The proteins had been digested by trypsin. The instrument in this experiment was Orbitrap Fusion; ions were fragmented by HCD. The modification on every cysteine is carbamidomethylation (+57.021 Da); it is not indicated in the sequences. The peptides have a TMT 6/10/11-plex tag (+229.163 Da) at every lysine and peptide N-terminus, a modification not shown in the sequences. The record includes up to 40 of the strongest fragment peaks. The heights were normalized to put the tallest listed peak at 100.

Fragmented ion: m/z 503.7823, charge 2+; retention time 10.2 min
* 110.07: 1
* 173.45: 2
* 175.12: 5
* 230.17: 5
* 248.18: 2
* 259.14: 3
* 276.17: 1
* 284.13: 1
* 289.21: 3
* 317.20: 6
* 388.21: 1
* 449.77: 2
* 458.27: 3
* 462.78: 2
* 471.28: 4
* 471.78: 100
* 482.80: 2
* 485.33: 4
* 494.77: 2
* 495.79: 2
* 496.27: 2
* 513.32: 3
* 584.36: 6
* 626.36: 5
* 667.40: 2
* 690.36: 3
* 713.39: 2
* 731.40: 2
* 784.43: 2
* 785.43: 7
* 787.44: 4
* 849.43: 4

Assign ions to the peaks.
y1 (175.12), y2 (276.17), y6 (690.36), b1 (317.20), b3 (513.32), b4 (584.36), b5 (731.40), y2-17 (259.14), y6-64 (626.36), b5-64 (667.40), a1 (289.21), a3 (485.33), precursor-64^2 (471.78), precursor-18^2 (494.77), tag ion (230.17)

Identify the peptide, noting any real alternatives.
SPVAM[+15.9949]TR (prob. 99%)

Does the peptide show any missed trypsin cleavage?
No missed sites.

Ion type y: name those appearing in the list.
y1, y2 and y6.

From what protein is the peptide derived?
Laminin subunit alpha-5 (LAMA5, O15230), residues 3673 to 3679.